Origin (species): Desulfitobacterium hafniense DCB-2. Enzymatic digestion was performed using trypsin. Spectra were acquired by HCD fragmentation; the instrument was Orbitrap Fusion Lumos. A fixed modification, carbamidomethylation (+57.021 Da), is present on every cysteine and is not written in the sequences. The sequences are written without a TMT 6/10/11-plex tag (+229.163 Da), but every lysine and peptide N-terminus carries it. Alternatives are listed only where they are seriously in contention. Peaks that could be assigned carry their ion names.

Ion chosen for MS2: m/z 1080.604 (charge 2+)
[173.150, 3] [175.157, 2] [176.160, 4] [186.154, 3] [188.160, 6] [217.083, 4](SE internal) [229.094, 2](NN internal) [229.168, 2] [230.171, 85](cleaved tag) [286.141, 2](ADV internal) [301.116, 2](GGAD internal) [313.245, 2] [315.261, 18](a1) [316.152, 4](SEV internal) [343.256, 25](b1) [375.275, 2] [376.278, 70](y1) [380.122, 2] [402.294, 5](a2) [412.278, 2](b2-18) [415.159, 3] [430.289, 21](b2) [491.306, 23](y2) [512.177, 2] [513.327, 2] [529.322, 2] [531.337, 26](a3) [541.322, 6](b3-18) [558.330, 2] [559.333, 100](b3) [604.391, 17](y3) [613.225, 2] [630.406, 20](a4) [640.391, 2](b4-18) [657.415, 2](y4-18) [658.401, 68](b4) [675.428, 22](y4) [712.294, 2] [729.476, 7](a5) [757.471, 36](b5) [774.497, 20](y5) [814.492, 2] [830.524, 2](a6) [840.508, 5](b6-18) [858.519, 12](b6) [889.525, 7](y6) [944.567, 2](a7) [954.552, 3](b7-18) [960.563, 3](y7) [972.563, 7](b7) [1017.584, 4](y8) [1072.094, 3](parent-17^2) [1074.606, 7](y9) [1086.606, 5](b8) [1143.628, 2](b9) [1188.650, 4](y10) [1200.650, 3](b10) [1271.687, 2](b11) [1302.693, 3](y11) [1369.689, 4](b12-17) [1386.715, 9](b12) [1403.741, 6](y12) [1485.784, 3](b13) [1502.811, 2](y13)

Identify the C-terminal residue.
Lysine, i.e. K.

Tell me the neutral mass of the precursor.
Applying (m/z − 1.00728) × 2 yields 2159.193 Da.

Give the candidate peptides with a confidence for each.
LSEVVTNNGGADVAIDK
Est. probability: 0.99

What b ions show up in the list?
b1, b2, b3, b4, b5, b6, b7, b8, b9, b10, b11, b12 and b13.

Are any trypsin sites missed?
Missed cleavages: none.

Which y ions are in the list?
y1, y2, y3, y4, y5, y6, y7, y8, y9, y10, y11, y12 and y13.

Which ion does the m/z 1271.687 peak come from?
Peak at m/z 1271.687, assigned b11: the first 11 residues (LSEVVTNNGGA), charge 1+.